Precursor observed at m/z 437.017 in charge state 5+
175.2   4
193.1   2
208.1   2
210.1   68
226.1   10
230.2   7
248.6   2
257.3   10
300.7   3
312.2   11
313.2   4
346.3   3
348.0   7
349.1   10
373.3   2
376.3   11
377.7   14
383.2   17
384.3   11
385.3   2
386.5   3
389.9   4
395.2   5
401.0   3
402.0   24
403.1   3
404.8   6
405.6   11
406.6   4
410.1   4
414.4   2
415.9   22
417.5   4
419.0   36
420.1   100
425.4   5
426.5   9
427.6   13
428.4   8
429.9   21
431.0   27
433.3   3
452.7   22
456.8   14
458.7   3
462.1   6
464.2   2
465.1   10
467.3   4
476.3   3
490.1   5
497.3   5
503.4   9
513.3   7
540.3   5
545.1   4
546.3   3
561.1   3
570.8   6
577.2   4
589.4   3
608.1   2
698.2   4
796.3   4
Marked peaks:
- y1, 376.3
- y5²⁺, 452.7
- y9³⁺ or b10³⁺, 465.1
- y10³⁺, 503.4
- b7²⁺, 513.3
Peptide call: [TMT6plex]-GEEEDHVDHDQERK[TMT6plex]
Confidence in the match: secure, 98%
Molecular formula: C84[13C]8H143N25[15N]2O34; Monoisotopic mass: 2180.0500 Da; Share of listed intensity explained: 9%; Backbone bonds with an ion: 4 of 13; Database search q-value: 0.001; Species: Mus musculus

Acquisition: The sample was sourced from Mus musculus. The sample was digested using trypsin. For these spectra the fragmentation method was CID. Fragment tolerance: 0.5 m/z.